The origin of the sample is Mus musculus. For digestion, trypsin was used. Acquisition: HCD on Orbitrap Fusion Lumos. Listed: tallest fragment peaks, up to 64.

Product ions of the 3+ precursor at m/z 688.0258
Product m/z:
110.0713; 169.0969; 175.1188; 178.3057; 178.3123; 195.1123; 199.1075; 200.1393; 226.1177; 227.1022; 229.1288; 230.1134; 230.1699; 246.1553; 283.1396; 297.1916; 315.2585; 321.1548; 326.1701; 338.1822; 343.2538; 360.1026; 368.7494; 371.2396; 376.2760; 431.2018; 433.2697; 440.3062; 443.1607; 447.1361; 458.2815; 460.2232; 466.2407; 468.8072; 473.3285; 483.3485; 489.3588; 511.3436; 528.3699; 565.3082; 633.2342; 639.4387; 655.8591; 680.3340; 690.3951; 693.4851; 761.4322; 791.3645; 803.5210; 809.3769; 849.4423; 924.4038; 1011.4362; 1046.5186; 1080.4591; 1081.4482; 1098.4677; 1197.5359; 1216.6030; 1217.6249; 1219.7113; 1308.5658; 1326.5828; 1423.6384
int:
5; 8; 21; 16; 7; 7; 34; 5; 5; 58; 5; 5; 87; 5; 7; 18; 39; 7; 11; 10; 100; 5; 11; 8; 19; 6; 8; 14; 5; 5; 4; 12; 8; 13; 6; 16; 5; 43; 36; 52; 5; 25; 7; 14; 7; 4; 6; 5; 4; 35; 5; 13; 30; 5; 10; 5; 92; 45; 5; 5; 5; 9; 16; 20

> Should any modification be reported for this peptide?
Yes. On the peptide: a TMT 6/10/11-plex tag on K4.

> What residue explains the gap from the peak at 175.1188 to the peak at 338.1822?
Between the peaks lies a gap of 163.0634, matching tyrosine (Y), for which the residue mass is 163.0633.

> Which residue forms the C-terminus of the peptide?
Arginine [R].

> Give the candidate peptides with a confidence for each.
LPAK[+229.1629]PEVSSDEDVQYR
Estimated confidence: 0.99

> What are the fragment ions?
1098.4677 y9
230.1699 whole tag
565.3082 y4
1197.5359 y10
809.3769 y6
1011.4362 y8
639.4387 b4
175.1188 y1
1423.6384 y12
1326.5828 y11
680.3340 y5
924.4038 y7
368.7494 b5^2+
326.1701 internal PEV
1080.4591 y9-18
338.1822 y2
1308.5658 y11-18
433.2697 b6^2+
466.2407 y3
321.1548 y2-17
447.1361 internal SDED
1081.4482 y9-17
791.3645 y6-18
360.1026 internal DED

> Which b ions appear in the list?
b4, b5 and b6.

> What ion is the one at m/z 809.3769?
The annotation at m/z 809.3769 is y6, which stands for the last 6 residues (EDVQYR), charge 1+.

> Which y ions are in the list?
y1, y2, y3, y4, y5, y6, y7, y8, y9, y10, y11 and y12.

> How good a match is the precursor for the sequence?
A theoretical m/z of 688.0267 puts the error at -1.2 ppm.